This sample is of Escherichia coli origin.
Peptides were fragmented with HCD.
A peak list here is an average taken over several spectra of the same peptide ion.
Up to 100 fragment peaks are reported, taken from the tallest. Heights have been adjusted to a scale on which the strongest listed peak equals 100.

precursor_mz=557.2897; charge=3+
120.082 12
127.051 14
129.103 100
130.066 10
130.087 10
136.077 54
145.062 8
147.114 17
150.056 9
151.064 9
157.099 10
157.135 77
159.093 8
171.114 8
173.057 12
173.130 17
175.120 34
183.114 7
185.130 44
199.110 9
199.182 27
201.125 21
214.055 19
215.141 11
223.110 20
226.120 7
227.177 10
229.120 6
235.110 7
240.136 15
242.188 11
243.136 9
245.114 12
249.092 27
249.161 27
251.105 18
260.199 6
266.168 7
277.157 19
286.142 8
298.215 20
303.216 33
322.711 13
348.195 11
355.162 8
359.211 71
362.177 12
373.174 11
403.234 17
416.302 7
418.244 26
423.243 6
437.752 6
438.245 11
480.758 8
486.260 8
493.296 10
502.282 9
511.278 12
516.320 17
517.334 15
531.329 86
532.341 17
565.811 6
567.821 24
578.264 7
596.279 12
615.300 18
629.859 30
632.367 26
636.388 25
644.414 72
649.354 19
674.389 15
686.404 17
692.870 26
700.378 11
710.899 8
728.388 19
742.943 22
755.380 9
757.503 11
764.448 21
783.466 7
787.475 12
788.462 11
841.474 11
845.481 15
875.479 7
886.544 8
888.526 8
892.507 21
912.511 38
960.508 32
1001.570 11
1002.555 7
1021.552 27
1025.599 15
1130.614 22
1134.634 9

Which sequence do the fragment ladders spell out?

The precursor at m/z 557.2897 with charge 3+ has a neutral mass of 1668.847 Da.

Here is the y series, read from the C-terminus and starting from water plus a proton (19.018):
y1 175.120: +156.102 = R
y2 303.216: +128.096 = K
y3 416.302: +113.086 = L/I
y5 636.388: +220.086 = possibly G + Y
y6 764.448: +128.060 = Q
y7 892.507: +128.059 = Q
y8 1021.552: +129.045 = E
y9 1134.634: +113.082 = L/I
Mass difference, last y ion to MH+: 535.22 = a gap, not read here

Starting from a proton (1.007), the b series reads from the N-terminus:
b2 173.057: +172.050 = possibly D + G
b3 286.142: +113.085 = L/I
b4 373.174: +87.032 = S

b 373.174 plus y 1134.634 differs from the neutral mass plus two protons by 163.05 = Y

What the steps support is [172.050 Da]LSYLEQQ[220.086 Da]LKR; they leave the rest open. I and L are not distinguished.

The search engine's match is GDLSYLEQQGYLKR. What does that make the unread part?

- GD: calculated 172.048, observed 172.050
- GY: calculated 220.085, observed 220.086
Its calculated mass is 1668.847 Da, and the precursor gives 1668.847.

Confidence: 0.99
Fragment assignments: 136.077 immonium Y, 145.062 a2, 173.057 b2, 175.120 y1, 286.142 b3, 303.216 y2, 355.162 b4-H2O, 373.174 b4, 416.302 y3, 438.245 y7-NH3^2, 511.278 y8^2, 567.821 y9^2, 636.388 y5, 649.354 y10^2, 692.870 y11^2, 764.448 y6, 875.479 y7-NH3, 892.507 y7, 1021.552 y8, 1134.634 y9